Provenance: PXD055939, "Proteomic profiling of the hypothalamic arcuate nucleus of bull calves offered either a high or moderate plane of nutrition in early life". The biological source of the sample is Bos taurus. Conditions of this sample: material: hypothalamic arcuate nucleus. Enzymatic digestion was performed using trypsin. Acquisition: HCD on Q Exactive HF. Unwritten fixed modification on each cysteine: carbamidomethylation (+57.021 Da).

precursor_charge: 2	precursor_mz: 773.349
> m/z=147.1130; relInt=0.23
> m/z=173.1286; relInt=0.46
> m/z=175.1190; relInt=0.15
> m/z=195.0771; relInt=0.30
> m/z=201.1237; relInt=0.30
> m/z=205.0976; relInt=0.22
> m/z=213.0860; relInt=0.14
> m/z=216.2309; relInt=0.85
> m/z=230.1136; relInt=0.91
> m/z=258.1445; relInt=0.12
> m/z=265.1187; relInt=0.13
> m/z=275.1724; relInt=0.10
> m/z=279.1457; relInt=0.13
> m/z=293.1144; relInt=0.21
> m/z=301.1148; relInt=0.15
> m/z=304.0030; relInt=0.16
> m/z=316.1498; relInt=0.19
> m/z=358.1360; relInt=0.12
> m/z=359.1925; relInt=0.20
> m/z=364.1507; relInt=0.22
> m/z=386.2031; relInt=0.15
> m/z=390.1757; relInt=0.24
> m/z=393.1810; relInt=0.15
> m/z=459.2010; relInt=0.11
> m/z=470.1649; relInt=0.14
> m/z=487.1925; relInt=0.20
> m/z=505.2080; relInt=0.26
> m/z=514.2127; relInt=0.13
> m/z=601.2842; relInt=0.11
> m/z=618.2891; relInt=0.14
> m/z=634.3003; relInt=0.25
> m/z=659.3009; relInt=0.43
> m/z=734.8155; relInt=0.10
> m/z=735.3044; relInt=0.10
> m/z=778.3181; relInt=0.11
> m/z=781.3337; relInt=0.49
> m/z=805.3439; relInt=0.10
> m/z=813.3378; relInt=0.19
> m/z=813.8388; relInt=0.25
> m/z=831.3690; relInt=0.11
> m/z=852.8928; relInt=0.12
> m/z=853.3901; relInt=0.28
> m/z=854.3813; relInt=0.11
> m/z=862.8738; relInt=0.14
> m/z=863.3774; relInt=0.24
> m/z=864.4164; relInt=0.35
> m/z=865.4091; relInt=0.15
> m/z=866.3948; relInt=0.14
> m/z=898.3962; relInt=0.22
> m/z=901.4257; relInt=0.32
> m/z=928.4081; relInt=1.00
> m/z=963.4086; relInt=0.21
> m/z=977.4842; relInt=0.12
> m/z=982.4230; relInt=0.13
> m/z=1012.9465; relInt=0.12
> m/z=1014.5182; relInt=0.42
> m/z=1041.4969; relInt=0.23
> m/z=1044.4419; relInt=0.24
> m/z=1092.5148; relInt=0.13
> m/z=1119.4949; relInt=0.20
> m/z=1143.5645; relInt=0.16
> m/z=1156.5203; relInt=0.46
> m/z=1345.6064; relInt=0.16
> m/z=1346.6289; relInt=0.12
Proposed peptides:
  FGGQDIFM(ox)TEEQK - 0.99
PTMs: oxidation on M8 | Explained intensity: 32% | Backbone bonds with an ion: 8 of 12 | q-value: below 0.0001 | Residues whose order the peaks leave open: F1-G2, G3-Q4, T9-E11
Annotated peaks:
928.4081  y7
781.3337  y6
1156.5203  y9
864.4164  y7-CH4SO
505.2080  b5
634.3003  y5
390.1757  b4
147.1130  y1
1041.4969  y8
205.0976  b2
487.1925  b5-H2O
386.2031  y3-H2O
301.1148  int. GQD
618.2891  b6
358.1360  int. GGQD
258.1445  y2-NH3
275.1724  y2